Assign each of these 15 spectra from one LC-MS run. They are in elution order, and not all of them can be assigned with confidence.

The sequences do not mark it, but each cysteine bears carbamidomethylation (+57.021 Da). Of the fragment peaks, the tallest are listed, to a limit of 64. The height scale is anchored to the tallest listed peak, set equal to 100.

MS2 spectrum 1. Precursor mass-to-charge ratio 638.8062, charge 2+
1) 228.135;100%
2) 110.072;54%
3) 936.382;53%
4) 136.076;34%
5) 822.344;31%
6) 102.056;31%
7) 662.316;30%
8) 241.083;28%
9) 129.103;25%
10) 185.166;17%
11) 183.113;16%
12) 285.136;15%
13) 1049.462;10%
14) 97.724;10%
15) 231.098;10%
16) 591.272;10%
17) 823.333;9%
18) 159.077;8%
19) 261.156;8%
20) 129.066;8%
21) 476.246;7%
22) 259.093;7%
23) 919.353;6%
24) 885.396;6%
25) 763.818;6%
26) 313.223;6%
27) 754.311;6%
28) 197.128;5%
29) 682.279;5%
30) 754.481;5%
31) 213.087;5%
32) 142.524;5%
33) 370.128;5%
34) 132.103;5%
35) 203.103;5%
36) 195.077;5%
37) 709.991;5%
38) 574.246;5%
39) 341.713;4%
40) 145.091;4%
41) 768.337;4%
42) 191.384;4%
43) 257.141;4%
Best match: GAVINCADNTGGK
Conf.: near certain
Calculated mass: 1275.5877 Da
Precursor mass error: +7.9 ppm
Species: Nematostella vectensis
Specificity: one end was not made by the enzyme
Explained peaks:
261.16  y3 +GGK
476.25  y5 +NT
591.27  y6 +D
662.32  y7 +A
822.34  y8 +C
936.38  y9 +N
1049.46  y10 +I
129.07  b2 +GA
228.14  b3 +V
129.10  y1-H2O
574.25  y6-NH3
919.35  y9-NH3
159.08  internal TG

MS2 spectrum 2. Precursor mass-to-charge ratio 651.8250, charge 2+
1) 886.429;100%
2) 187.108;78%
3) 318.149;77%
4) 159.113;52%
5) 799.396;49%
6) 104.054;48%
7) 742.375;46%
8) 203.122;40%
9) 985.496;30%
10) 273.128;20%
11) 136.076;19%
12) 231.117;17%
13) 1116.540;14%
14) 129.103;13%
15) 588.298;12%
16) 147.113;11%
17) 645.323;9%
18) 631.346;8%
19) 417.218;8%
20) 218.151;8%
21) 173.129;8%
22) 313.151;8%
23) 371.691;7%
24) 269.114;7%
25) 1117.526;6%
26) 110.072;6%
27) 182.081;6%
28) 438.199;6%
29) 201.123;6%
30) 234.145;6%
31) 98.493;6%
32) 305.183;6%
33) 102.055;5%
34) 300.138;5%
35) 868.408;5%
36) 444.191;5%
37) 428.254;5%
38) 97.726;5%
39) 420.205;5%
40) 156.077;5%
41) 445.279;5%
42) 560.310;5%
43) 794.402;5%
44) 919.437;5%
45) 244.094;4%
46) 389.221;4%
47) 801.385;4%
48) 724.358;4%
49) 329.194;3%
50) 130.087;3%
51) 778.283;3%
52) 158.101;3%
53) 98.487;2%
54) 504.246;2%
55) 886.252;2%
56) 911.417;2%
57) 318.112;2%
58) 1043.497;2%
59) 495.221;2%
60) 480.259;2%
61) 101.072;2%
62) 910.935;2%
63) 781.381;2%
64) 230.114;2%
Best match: SVMVSGPGPADASK
Conf.: near certain
Calculated mass: 1301.6286 Da
Precursor mass error: +5.3 ppm
Species: Nematostella vectensis
Specificity: one end was not made by the enzyme
Explained peaks:
147.11  y1 +K
234.15  y2 +S
305.18  y3 +A
420.21  y4 +D
588.30  y6 +PA
645.32  y7 +G
742.38  y8 +P
371.69  y8 2+
799.40  y9 +G
886.43  y10 +S
985.50  y11 +V
1116.54  y12 +M
187.11  b2 +SV
318.15  b3 +M
417.22  b4 +V
504.25  b5 +S
129.10  y1-H2O
130.09  y1-NH3
724.36  y8-H2O
781.38  y9-H2O
300.14  b3-H2O
159.11  a2
389.22  a4
203.12  internal VM-CO
231.12  internal VM
438.20  internal PGPAD
104.05  M immonium

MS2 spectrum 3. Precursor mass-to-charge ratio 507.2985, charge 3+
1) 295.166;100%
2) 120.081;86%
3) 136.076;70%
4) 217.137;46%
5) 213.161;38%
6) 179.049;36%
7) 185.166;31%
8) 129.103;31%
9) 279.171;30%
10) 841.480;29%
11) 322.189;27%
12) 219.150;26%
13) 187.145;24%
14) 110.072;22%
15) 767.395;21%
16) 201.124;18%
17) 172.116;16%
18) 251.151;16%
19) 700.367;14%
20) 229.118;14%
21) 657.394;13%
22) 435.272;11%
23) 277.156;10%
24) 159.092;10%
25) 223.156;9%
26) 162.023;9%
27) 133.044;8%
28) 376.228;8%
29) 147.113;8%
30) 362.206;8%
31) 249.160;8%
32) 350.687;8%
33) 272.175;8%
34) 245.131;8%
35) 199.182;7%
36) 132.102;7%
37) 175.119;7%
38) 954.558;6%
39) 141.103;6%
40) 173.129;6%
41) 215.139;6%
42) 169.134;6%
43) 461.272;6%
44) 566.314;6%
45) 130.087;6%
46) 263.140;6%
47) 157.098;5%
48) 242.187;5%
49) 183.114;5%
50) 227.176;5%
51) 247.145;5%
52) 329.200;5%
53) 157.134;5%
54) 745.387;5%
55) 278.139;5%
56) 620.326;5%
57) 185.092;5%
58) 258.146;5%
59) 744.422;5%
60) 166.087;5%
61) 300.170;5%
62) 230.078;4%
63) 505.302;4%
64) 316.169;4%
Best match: MIAIHLPSPVVSQK
Conf.: near certain
Calculated mass: 1518.8592 Da
Precursor mass error: +9.5 ppm
Species: Nematostella vectensis
Specificity: one end was not made by the enzyme
Explained peaks:
147.11  y1 +K
362.21  y3 +SQ
461.27  y4 +V
657.39  y6 +PV
329.20  y6 2+
744.42  y7 +S
841.48  y8 +P
954.56  y9 +L
245.13  b2 +MI
316.17  b3 +A
566.31  b5 +IH
129.10  y1-H2O
130.09  y1-NH3
258.15  y2-NH3
217.14  a2
110.07  H immonium

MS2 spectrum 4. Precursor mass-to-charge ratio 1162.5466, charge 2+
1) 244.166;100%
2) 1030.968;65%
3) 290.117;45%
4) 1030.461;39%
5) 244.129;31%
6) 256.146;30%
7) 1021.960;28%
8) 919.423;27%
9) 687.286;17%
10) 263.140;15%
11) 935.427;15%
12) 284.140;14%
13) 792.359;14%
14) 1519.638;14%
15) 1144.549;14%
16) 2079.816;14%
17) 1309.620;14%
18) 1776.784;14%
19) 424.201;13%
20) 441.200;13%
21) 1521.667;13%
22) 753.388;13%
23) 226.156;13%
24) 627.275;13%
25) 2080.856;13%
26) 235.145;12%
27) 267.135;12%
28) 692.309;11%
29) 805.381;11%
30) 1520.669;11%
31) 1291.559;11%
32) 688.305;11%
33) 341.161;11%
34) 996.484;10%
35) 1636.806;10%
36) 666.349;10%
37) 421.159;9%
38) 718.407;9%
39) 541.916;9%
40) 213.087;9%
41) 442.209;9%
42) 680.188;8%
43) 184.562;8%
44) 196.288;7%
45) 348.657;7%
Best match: VYPWGTVEVENENHCDFVK isolated at M+2
Conf.: very likely
Calculated mass: 2321.0423 Da
Species: Nematostella vectensis
Explained peaks:
805.38  y6
919.42  y7 +N
1291.56  y10 +ENE
1519.64  y12 +EV
1776.78  y15 +GTV
1030.46  y17 2+ +PW
263.14  b2 +VY
687.29  y11-NH3 2+
1021.96  y17-NH3 2+
235.15  a2
341.16  internal PWG
442.21  internal PWGT
1030.97  y17 2+ isotope

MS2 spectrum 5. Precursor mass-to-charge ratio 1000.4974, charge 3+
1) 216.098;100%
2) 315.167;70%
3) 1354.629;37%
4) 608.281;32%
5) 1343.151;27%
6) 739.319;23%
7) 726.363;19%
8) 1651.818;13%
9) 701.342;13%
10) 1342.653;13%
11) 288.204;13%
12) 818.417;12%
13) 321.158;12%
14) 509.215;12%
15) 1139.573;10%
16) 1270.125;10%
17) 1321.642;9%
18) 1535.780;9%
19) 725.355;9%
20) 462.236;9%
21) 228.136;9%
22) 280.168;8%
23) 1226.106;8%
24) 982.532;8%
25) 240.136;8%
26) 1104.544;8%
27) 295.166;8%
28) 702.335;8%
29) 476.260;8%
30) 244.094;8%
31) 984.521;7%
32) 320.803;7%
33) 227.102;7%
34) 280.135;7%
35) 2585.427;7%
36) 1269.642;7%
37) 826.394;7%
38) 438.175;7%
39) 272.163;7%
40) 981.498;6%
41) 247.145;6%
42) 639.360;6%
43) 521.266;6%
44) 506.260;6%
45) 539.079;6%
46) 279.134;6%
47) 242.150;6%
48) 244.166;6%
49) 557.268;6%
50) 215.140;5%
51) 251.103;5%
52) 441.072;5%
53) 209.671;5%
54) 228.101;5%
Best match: SQVFSTAADNQNTVTIQVFEGERPMTK isolated at M+1
Conf.: toss-up
Other candidates: SQVFSTAADNQN(+0.98)TVTIQVFEGERPMTK, long shot; SQVFSTAADN(+0.98)QNTVTIQVFEGERPMTK, long shot; SQVFSTAADNQ(+0.98)NTVTIQVFEGERPMTK, long shot
A deamidated peptide is hard to tell from a heavier isotope of the unmodified one.
Species: Nematostella vectensis
Explained peaks (first sequence):
476.26  y4
818.42  y7 +GER
1321.64  y11
1535.78  y13 +TI
1139.57  y20 2+
1342.65  y24 2+
216.10  b2 +SQ
315.17  b3 +V
462.24  b4 +F
1343.15  y24 2+ isotope

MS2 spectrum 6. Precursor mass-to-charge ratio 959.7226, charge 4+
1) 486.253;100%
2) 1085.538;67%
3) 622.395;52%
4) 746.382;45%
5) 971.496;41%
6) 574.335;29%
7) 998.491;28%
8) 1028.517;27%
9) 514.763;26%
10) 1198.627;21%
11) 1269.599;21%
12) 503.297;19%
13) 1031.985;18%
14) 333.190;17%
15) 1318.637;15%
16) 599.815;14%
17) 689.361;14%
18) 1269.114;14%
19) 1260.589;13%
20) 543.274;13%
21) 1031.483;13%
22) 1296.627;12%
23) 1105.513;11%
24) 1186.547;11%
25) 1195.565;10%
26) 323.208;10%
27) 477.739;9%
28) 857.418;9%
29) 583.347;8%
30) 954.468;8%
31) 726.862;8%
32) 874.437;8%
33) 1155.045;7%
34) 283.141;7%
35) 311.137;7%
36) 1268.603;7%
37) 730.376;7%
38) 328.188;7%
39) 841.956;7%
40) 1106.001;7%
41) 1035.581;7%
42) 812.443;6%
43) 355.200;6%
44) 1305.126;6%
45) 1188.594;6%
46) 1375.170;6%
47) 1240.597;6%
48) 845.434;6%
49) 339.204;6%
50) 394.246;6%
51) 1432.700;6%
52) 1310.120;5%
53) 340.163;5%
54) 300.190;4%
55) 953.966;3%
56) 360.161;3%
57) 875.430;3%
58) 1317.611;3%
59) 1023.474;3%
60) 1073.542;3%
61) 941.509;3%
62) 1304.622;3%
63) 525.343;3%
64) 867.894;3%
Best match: EVVPEKYIDNDTVYHMQPSGSFVIGGPQGDAGLTGR isolated at M+2
Conf.: likely
Other candidates: EVVPEKYIDN(+0.98)DTVYHMQPSGSFVIGGPQGDAGLTGR isolated at M+1, long shot
A deamidated peptide is hard to tell from a heavier isotope of the unmodified one.
Species: Nematostella vectensis
Explained peaks (first sequence):
333.19  y3 +TGR
503.30  y5 +GL
574.34  y6 +A
689.36  y7 +D
746.38  y8 +G
874.44  y9 +Q
971.50  y10 +P
486.25  y10 2+
1028.52  y11 +G
514.76  y11 2+
1085.54  y12 +G
543.27  y12 2+
1198.63  y13 +I
599.82  y13 2+
328.19  b3 +EVV
1031.48  b17 2+
1195.57  b21 2+
1318.64  b23 2+ +FV
1375.17  b24 2+ +I
857.42  y9-NH3
954.47  y10-NH3
477.74  y10-NH3 2+
941.51  b8-NH3
1186.55  b21-H2O 2+
1260.59  b22-NH3 2+
1310.12  b23-NH3 2+
300.19  a3
283.14  internal GPQ
340.16  internal GGPQ
355.20  internal PEK
1031.99  b17 2+ isotope

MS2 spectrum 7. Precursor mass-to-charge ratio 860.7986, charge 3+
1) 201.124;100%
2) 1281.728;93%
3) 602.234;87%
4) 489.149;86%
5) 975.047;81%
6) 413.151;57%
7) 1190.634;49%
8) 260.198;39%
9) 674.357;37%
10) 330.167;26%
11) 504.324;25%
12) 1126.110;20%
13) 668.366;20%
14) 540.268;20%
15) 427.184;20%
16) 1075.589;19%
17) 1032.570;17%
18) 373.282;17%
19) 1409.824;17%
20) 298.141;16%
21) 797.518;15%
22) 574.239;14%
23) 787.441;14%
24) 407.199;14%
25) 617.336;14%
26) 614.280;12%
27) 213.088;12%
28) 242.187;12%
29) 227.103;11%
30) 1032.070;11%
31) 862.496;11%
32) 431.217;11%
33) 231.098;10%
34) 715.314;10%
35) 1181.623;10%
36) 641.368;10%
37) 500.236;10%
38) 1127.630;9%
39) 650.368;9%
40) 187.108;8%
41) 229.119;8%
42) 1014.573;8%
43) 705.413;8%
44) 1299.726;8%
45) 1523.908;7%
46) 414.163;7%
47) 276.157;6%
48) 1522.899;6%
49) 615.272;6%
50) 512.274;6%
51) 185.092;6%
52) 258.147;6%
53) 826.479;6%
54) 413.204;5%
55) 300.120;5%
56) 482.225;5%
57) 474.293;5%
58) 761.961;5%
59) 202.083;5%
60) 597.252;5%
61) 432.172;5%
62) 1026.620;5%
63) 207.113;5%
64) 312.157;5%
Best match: TVETSNPEAELKPGLNLLGPIMEK
Conf.: near certain
Calculated mass: 2579.3517 Da
Precursor mass error: +8.6 ppm
Species: Nematostella vectensis
Specificity: one end was not made by the enzyme
Explained peaks:
276.16  y2 +EK
407.20  y3 +M
617.34  y5 +PI
674.36  y6 +G
787.44  y7 +L
1014.57  y9 +NL
1281.73  y12 +PGL
641.37  y12 2+
1409.82  y13 +K
705.41  y13 2+
1522.90  y14 +L
761.96  y14 2+
826.48  y15 2+ +E
975.05  y18 2+ +PEA
1032.07  y19 2+ +N
1075.59  y20 2+ +S
1126.11  y21 2+ +T
1190.63  y22 2+ +E
201.12  b2 +TV
330.17  b3 +E
431.22  b4 +T
258.15  y2-H2O
1181.62  y22-H2O 2+
312.16  b3-H2O
413.20  b4-H2O
500.24  b5-H2O
614.28  b6-H2O
615.27  b6-NH3
202.08  internal SN
213.09  internal ET-H2O
227.10  internal PE
229.12  internal VE
231.10  internal ET
242.19  internal LK
298.14  internal PEA
427.18  internal PEAE
432.17  internal ETSN
540.27  internal PEAEL
668.37  internal PEAELK
1032.57  y19 2+ isotope
1523.91  y14 isotope

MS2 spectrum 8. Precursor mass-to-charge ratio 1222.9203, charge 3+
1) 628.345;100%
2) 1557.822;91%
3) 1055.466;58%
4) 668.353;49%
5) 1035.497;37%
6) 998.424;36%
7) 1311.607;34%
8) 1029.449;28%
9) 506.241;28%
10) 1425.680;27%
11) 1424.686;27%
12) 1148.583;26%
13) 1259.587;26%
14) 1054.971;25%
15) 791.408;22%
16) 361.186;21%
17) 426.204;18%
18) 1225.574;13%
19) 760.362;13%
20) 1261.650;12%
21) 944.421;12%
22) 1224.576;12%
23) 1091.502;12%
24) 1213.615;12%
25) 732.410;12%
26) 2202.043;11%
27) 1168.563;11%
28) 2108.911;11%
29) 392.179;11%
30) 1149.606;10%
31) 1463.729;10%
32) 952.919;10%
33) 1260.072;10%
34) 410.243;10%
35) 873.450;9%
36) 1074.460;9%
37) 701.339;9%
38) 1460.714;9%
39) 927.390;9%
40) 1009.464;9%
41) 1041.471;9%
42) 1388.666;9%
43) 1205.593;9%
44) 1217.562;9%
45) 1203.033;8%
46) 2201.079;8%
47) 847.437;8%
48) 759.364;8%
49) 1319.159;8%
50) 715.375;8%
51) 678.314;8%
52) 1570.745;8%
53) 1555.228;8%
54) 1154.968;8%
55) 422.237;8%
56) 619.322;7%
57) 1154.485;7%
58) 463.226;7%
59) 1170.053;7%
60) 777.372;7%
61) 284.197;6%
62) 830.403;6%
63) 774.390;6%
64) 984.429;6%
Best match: AIVDCGFEHPSEVQHECIPQAILGMDIICQAK isolated at M+1
Conf.: very likely
Calculated mass: 3664.7146 Da
Species: Nematostella vectensis
Explained peaks:
506.24  y4
619.32  y5 +I
732.41  y6 +I
847.44  y7 +D
1035.50  y9 +GM
1148.58  y10 +L
1261.65  y11 +I
1557.82  y14 +PQA
1319.16  y23 2+
284.20  b3 +AIV
1029.45  b9
998.42  b17 2+
2108.91  b18 +I
1054.97  b18 2+
1203.03  b21 2+ +PQA
1259.59  b22 2+ +I
715.38  y6-NH3
830.40  y7-NH3
410.24  internal IPQA
1055.47  b18 2+ isotope

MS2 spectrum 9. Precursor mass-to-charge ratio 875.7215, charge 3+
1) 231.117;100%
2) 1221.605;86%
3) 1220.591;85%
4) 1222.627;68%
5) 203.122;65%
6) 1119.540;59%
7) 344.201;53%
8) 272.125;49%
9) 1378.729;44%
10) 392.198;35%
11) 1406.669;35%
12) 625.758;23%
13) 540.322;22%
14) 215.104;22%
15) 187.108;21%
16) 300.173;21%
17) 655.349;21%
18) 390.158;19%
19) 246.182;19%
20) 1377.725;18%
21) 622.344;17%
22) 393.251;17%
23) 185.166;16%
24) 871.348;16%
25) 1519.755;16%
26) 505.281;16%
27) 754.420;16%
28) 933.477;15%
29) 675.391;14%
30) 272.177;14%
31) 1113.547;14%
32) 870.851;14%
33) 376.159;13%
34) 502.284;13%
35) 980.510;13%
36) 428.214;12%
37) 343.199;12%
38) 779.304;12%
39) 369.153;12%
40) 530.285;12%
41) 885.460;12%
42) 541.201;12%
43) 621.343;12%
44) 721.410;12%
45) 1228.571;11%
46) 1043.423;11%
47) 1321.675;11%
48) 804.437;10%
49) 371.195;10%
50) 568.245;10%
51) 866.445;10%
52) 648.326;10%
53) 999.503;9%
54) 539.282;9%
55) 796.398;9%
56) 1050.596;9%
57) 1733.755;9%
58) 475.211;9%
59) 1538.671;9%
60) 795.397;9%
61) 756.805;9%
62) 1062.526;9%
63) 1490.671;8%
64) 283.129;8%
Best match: (+43.01)-STHGDTHLGGEDFDNNMVDFFVK
Conf.: likely
Explained peaks:
246.18  y2 +VK
393.25  y3 +F
540.32  y4 +F
655.35  y5 +D
754.42  y6 +V
885.46  y7 +M
999.50  y8 +N
1113.55  y9 +N
1228.57  y10 +D
1490.67  y12 +DF
1733.76  y15 +GGE
369.15  b3 +(+43.01)-STH
541.20  b5 +GD
779.30  b7 +TH
390.16  b7 2+
475.21  b9 2+ +LG
568.25  b11 2+ +GE
625.76  b12 2+ +D
756.81  b14 2+ +FD
870.85  b16 2+ +NN
1043.42  b19 2+ +MVD
871.35  b16 2+ isotope

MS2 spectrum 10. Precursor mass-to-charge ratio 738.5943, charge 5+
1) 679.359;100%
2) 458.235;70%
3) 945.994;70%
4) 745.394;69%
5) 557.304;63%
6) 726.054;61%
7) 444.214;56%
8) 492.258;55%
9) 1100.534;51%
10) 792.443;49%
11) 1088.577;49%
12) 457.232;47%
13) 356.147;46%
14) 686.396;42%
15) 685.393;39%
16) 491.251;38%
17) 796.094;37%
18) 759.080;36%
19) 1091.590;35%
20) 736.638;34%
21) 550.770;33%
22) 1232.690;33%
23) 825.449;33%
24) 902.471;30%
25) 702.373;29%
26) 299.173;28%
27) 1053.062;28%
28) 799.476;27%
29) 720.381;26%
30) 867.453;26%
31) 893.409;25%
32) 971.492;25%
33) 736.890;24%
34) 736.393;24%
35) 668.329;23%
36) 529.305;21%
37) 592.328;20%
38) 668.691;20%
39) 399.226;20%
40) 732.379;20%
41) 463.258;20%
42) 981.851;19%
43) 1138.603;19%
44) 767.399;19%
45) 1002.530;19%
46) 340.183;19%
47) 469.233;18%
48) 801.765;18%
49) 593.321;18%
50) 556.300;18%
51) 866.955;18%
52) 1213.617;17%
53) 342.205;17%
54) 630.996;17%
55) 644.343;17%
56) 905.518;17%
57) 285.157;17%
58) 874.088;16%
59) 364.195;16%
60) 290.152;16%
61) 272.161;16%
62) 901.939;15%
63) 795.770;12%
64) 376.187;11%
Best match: MSKPVTTPEEIAQVATISANGDKNIGELISSAMKR isolated at M+2
Conf.: near certain
Calculated mass: 3685.9019 Da
Species: Nematostella vectensis
Explained peaks:
592.33  y5
679.36  y6 +S
340.18  y6 2+
792.44  y7 +I
905.52  y8 +L
1091.59  y10 +GE
866.96  y16 2+
902.47  y17 2+ +A
945.99  y18 2+ +S
631.00  y18 3+
1002.53  y19 2+ +I
668.69  y19 3+
1053.06  y20 2+ +T
702.37  y20 3+
1088.58  y21 2+ +A
726.05  y21 3+
759.08  y22 3+ +V
801.77  y23 3+ +Q
825.45  y24 3+ +A
644.34  b6
745.39  b7 +T
971.49  b9 +PE
1100.53  b10 +E
550.77  b10 2+
1213.62  b11 +I
364.20  b7-H2O 2+
272.16  internal VAT
285.16  internal NIG
299.17  internal AQV
356.15  internal PEE
399.23  internal PVTT
469.23  internal PEEI
668.33  internal PEEIAQ
867.45  y16 2+ isotope

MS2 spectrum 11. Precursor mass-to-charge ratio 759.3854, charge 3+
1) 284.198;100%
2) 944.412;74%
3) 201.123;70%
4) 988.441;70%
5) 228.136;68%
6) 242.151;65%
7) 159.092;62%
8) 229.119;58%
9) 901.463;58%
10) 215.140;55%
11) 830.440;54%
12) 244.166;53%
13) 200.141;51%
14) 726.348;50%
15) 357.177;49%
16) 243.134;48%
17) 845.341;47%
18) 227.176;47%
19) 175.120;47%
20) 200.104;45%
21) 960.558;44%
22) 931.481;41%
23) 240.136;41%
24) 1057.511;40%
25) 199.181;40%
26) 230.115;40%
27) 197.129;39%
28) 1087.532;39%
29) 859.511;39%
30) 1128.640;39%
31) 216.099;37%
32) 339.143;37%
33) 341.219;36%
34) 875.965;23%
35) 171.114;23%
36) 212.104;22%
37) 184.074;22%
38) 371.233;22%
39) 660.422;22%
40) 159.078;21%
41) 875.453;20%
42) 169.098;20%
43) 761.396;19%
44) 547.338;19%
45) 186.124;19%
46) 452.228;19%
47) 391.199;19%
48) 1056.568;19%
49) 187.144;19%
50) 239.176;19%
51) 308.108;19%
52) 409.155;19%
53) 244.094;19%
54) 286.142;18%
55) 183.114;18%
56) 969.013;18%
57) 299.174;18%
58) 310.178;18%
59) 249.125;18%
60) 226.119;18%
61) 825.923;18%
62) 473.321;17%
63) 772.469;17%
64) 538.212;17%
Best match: GKLDLLSNTNMVDFAMDVYK isolated at M+2
Conf.: likely
Explained peaks:
310.18  y2 +YK
726.35  y6
988.44  y8 +DF
1087.53  y9 +V
186.12  b2 +GK
1056.57  b10
169.10  b2-NH3

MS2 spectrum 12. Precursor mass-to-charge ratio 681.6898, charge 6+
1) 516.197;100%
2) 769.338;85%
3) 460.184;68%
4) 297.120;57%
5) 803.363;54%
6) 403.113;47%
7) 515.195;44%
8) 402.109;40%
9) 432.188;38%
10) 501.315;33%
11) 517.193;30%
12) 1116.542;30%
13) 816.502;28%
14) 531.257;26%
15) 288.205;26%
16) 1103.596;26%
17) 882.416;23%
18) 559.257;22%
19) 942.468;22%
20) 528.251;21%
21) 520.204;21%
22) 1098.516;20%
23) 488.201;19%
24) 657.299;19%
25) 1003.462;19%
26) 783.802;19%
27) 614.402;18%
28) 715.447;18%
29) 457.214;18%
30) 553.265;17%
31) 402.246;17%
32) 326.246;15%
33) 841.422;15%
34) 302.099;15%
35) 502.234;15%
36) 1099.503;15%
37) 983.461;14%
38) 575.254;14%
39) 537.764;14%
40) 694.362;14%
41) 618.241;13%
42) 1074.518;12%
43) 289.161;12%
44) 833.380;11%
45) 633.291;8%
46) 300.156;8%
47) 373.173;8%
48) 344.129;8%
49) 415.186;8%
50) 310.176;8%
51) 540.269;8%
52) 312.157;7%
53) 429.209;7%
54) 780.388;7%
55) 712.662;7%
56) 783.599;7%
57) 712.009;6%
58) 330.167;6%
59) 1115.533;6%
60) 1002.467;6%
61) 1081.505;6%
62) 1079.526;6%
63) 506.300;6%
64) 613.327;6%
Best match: GILSLRYPIEHGIVTNWDDMEKIWHHTFYNELR isolated at M+2
Conf.: toss-up
Explained peaks:
288.21  y2 +LR
694.36  y5 +YNE
841.42  y6 +F
942.47  y7 +T
1079.53  y8 +H
540.27  y8 2+
712.01  y16 3+
402.25  b7 2+
531.26  y8-H2O 2+

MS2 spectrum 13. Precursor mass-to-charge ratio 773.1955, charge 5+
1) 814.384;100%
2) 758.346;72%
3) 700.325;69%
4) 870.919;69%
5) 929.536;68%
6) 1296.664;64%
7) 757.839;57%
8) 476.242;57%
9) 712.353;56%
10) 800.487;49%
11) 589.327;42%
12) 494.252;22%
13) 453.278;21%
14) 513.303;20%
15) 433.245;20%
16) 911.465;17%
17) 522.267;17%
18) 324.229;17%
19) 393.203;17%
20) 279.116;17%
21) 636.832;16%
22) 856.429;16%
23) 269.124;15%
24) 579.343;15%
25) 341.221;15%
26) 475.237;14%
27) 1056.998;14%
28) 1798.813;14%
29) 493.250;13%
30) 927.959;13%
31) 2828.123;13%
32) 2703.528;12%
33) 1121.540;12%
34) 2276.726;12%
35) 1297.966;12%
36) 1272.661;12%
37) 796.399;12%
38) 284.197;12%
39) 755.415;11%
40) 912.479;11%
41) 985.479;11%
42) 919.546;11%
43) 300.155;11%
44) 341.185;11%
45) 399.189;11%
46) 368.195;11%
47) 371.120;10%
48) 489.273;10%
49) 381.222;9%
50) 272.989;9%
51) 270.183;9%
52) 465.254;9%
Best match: AGSAVDAFIDHLVPLLESGDIIIDGGNSEYKDSMRR isolated at M+1
Conf.: toss-up
Explained peaks:
700.33  y12 2+
757.84  y13 2+ +D
814.38  y14 2+ +I
870.92  y15 2+ +I
1057.00  y19 2+
1121.54  y20 2+ +E
1296.66  b13
269.12  b4-H2O
368.20  b5-H2O
324.23  internal PLL
758.35  y13 2+ isotope

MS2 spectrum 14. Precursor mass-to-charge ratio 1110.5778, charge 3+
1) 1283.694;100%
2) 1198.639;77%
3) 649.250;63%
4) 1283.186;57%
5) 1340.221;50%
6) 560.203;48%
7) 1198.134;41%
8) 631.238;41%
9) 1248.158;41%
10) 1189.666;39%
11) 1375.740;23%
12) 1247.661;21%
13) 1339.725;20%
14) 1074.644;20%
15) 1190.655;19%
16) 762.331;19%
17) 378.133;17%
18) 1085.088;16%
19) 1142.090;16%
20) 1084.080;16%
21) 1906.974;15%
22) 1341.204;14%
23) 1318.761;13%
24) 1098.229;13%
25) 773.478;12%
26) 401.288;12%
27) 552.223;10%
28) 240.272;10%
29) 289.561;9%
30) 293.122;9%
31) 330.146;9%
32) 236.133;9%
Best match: EAFDDAIAVLDNLKDESYKDSTLIMQLLR isolated at M+3
Conf.: very likely
Calculated mass: 3325.6752 Da
Species: Nematostella vectensis
Explained peaks:
401.29  y3 +LLR
773.48  y6 +IMQ
1074.64  y9 +STL
1189.67  y10 +D
1084.08  y18 2+
1198.13  y20 2+ +LD
1247.66  y21 2+ +V
1283.19  y22 2+ +A
1339.73  y23 2+ +I
649.25  b6
762.33  b7 +I
330.15  b3-H2O
560.20  b5-H2O
631.24  b6-H2O
378.13  internal FDD
1198.64  y20 2+ isotope
1248.16  y21 2+ isotope
1283.69  y22 2+ isotope
1340.22  y23 2+ isotope

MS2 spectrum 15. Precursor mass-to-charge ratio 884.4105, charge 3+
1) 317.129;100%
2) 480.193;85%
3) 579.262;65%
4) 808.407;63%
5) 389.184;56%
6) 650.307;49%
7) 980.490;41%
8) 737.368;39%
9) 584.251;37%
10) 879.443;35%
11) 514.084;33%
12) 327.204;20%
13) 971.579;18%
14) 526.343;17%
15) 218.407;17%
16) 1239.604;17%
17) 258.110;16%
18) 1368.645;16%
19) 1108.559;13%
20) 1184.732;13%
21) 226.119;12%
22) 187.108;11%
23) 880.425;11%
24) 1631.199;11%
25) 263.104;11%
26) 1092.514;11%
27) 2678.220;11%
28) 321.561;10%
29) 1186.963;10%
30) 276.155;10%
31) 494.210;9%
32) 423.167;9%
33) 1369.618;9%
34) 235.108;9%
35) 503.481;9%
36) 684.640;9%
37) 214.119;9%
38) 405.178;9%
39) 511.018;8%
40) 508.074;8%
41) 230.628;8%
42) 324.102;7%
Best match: (+43.01)-LCYVALDFEQEMETAASSSSLEK
Conf.: toss-up
Explained peaks:
276.16  y2 +EK
737.37  y7
808.41  y8 +A
879.44  y9 +A
980.49  y10 +T
1369.62  y13 +EME
317.13  b2 +(+43.01)-LC
480.19  b3 +Y
579.26  b4 +V
1092.51  y11-NH3
235.11  internal DF-CO
258.11  internal EQ
263.10  internal DF
324.10  internal CY
405.18  internal FEQ
494.21  internal CYVA

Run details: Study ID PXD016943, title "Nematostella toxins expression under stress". The specimen is from Nematostella vectensis. Three female polyps per tube frozen in liquid nitrogen, lysed in 8 M urea/400 mM ammonium bicarbonate, centrifuged, BCA assay; 10 µg protein analysed by LC-MS/MS on Q Exactive Plus, label-free quantification, technical triplicates. Conditions of this sample: material: whole polyps (3 females pooled); strain: North Carolina population; treatment: control (20 °C, normal conditions). Digest: trypsin. Tandem mass spectra were obtained by HCD.